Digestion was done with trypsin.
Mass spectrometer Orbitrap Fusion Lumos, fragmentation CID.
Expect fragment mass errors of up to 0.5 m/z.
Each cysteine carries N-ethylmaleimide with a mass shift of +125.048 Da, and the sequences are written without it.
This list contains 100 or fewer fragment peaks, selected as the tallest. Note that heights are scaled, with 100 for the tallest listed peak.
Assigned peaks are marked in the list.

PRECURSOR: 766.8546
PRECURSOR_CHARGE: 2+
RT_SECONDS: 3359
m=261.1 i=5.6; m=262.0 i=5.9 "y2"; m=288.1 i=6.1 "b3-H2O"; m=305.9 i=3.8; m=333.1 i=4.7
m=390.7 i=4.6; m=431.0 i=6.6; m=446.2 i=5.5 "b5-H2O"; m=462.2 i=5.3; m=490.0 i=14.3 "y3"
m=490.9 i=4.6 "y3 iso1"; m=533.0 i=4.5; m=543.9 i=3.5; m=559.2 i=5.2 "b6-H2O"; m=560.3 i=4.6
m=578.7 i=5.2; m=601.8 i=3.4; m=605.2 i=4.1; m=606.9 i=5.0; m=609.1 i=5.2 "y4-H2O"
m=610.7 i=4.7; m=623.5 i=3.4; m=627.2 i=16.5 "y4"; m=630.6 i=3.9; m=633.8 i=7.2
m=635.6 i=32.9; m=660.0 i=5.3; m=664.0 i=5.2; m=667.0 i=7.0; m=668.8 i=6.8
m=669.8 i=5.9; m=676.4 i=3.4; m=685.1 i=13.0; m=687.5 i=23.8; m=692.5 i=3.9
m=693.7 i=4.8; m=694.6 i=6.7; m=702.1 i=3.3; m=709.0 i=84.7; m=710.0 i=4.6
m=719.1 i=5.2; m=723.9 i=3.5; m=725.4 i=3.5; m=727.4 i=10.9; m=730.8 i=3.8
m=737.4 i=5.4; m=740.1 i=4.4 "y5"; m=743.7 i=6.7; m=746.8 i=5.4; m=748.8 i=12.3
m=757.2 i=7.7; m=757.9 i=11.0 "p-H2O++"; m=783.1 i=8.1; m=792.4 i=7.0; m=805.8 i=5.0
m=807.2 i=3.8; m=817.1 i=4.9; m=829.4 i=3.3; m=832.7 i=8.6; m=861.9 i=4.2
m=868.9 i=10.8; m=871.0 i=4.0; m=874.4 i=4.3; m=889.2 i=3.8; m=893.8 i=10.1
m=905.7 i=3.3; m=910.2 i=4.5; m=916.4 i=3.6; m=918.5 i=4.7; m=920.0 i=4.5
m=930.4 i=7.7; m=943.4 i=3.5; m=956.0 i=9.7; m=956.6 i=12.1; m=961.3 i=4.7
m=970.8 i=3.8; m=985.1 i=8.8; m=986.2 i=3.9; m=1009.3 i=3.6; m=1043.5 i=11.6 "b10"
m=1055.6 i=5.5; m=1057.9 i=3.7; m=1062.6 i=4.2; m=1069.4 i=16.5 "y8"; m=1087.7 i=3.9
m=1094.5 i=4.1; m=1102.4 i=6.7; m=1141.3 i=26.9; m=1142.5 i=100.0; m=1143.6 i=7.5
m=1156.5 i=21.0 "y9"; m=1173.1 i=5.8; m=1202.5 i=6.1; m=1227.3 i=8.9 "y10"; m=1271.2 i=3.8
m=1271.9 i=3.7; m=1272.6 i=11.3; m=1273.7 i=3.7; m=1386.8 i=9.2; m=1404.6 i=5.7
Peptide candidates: {"GTFASLSELHCDK": "99%"}
Chemical formula: C66H101N17O23S
Error: -2.0 ppm
Matched intensity: 16%
Bonds covered: 7 of 12
Measured neutral mass: 1531.695 Da
Order taken from the database: G1-F3, L6-E8, D12-K13